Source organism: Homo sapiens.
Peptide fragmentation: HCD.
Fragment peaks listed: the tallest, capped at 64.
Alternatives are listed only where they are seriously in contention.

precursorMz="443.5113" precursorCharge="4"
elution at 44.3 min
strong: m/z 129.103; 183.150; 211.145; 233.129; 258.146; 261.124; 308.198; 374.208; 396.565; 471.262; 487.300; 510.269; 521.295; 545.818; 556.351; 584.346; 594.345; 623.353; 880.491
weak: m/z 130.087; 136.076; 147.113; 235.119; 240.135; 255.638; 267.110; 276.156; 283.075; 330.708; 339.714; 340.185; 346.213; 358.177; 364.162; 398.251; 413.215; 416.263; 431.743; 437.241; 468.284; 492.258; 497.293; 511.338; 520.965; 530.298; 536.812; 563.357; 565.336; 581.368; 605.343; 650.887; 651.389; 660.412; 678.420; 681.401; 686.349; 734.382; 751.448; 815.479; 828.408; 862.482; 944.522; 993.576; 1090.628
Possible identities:
- PIPYLPPLEKLPHEK (prob. 99%)
Precursor mass error: +4.6 ppm
Backbone bonds with an ion: 13 of 14
Source protein: U1 small nuclear ribonucleoprotein 70 kDa (SNRNP70, P08621)
Organism: Homo sapiens
Precursor neutral mass: 1770.016 Da
Ions assigned:
- y1-H2O, 129.103
- y1-NH3, 130.087
- immonium Y, 136.076
- y1, 147.113
- a2, 183.150
- b2, 211.145
- internal-PY-CO, 233.129
- internal-PH, 235.119
- y4^2, 255.638
- y2-H2O, 258.146
- internal-PY, 261.124
- internal-HE, 267.110
- y2, 276.156
- b3, 308.198
- internal-PLE, 340.185
- internal-PHE, 364.162
- internal-IPY, 374.208
- y10^3, 396.565
- y3, 413.215
- y7-H2O^2, 431.743
- internal-PPLE, 437.241
- internal-PLEK, 468.284
- b4, 471.262
- y4-H2O, 492.258
- y8^2, 497.293
- y4, 510.269
- y13^3, 520.965
- y9-H2O^2, 536.812
- y9^2, 545.818
- a5, 556.351
- internal-PPLEK, 565.336
- internal-PLEKL, 581.368
- b5, 584.346
- y10^2, 594.345
- y5-H2O, 605.343
- y5, 623.353
- y11^2, 650.887
- y11^2 M+1, 651.389
- internal-PPLEKL, 678.420
- b6, 681.401
- y6, 751.448
- y7-H2O, 862.482
- y7, 880.491
- y8, 993.576
- y9, 1090.628